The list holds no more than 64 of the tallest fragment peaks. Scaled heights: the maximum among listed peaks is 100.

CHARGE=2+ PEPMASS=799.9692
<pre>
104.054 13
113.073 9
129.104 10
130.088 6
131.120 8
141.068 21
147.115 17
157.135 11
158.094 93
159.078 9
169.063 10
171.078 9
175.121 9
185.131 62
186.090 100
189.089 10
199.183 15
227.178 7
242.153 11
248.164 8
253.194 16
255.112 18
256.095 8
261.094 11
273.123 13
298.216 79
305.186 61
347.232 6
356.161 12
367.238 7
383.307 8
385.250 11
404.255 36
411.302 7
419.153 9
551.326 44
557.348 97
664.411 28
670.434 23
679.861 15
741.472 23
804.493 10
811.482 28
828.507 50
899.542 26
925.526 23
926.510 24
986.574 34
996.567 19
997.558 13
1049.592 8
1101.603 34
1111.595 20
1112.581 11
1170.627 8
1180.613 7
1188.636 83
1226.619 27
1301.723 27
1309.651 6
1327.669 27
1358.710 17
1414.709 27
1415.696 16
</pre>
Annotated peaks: {"175.121": "y1 +R", "557.348": "y5", "670.434": "y6 +I", "741.472": "y7 +A", "828.507": "y8 +S", "899.542": "y9 +A", "986.574": "y10 +S", "1101.603": "y11 +D", "1188.636": "y12 +S", "1301.723": "y13 +I", "185.131": "b2 +IA", "298.216": "b3 +I", "411.302": "b4 +I", "158.094": "y1-17", "811.482": "y8-17", "1170.627": "y12-18", "157.135": "a2", "383.307": "a4", "141.068": "int SA-18", "159.078": "int SA", "199.183": "int II-28", "227.178": "int II", "385.250": "int AIIS"}
Candidates:
1. IAIISDSASAIPATIR (99%)
Modified residues: none
Calculated mass: 1597.9039 Da
Share of listed intensity explained: 50%
Bonds covered: 11 of 15
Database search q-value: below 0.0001
Probably co-isolated: NASTDDANFLFVGTK [z=2] - y1 147.115, b2 186.090, y2 248.164, b3 273.123, y3 305.186, y4 404.255, y5 551.326, y6 664.411, y8 925.526, y9 996.567, y10 1111.595, y11 1226.619, y12 1327.669, y13 1414.709

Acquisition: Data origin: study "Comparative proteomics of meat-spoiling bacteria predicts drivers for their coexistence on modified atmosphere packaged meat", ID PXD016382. Experimental condition: material: bacterial cells; medium: meat simulation medium; time: exponential growth phase. Protease: trypsin. MS2 spectra: HCD, acquired on Q Exactive HF-X.